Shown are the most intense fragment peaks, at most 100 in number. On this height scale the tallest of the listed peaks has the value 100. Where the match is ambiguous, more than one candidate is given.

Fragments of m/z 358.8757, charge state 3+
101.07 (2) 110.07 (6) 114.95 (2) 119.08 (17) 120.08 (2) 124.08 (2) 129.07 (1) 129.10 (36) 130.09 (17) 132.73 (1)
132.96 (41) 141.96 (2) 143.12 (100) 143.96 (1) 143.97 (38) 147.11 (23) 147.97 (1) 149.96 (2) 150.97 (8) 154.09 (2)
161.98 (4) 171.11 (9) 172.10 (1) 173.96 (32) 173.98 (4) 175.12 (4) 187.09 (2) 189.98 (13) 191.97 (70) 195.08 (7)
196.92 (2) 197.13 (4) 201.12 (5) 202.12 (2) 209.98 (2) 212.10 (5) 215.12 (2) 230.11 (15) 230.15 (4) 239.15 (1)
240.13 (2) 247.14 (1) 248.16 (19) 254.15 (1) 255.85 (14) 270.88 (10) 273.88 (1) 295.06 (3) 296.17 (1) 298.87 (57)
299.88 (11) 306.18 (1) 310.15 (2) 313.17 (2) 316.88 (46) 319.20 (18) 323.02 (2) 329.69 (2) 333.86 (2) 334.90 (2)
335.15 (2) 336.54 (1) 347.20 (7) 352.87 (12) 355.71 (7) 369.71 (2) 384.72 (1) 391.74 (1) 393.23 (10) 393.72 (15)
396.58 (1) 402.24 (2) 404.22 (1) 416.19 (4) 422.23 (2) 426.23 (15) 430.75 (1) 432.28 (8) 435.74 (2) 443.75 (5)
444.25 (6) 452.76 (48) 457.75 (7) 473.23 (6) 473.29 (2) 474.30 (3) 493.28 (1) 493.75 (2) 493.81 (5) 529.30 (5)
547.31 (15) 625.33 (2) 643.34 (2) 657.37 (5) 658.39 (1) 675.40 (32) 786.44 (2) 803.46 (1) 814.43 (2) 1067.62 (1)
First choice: GLTQKDLATK
Confidence: confident
PTMs: none; Precursor mass error: -2.6 ppm; Matched intensity: 43%; Protein match: Endothelial differentiation-related factor 1 (EDF1, O60869); Position in protein: 89-98; Taxon: Homo sapiens; Precursor neutral mass: 1073.605 Da
Ion assignments: 101.07 is Q immonium | 129.10 is y1-18 | 130.09 is y1-17 | 143.12 is a2 | 147.11 is y1 | 171.11 is b2 | 230.15 is y2-18 | 248.16 is y2 | 254.15 is b3-18 | 313.17 is b6-18^2 | 319.20 is y3 | 329.69 is y6-17^2 | 352.87 is precursor-18^3 | 369.71 is b7-18^2 | 393.23 is y7-18^2 | 393.72 is y7-17^2 | 402.24 is y7^2 | 432.28 is y4 | 443.75 is y8-18^2 | 444.25 is y8-18^2 iso1 | 452.76 is y8^2 | 473.23 is int TQKD | 529.30 is y5-18 | 547.31 is y5 | 625.33 is b6-18 | 643.34 is b6 | 675.40 is y6 | 786.44 is y7-17 | 803.46 is y7

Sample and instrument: Sample: Homo sapiens. Experimental condition: clinical group: acute myeloid leukemia; method: Q Exactive LC-MS/MS. Enzyme: trypsin. The method of fragmentation was HCD.